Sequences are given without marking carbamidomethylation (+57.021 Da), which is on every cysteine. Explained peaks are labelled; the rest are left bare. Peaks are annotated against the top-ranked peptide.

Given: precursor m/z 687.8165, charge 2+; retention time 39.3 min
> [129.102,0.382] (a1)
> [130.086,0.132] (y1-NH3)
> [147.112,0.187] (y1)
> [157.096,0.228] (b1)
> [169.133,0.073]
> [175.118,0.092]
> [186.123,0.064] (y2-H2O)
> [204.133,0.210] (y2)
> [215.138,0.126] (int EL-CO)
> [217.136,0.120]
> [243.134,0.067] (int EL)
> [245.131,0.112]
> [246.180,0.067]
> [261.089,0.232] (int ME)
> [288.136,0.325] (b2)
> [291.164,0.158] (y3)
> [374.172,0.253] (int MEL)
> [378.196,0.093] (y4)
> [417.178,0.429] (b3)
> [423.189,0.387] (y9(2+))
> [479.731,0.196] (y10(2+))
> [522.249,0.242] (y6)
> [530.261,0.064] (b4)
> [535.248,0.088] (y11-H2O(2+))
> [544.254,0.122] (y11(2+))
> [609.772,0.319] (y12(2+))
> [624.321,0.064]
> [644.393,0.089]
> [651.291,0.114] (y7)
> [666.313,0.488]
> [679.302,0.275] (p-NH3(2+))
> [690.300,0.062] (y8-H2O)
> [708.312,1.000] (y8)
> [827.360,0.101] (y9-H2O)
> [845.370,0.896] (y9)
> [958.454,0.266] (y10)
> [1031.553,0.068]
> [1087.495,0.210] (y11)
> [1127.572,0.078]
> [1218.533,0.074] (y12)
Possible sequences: {"(carb)-LMELHGEGSSSGK": "99%"}
Modified residues: carbamylation on the N-terminus
Chemical formula: C55H91N17O22S
Mass error: -4.4 ppm
Bond coverage: 11 of 12
Protein match: Small ribosomal subunit protein eS1 (RPS3A, P61247)
Location: 228-240
Taxon: Homo sapiens
Observed mass: 1373.618 Da

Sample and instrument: organism=Homo sapiens. Experimental condition: run type: fraction series; strain: HEK293; material: cells; dose: 1 mg peptide; fraction: 02. Digestion was done with trypsin. Note that fragmentation was by HCD.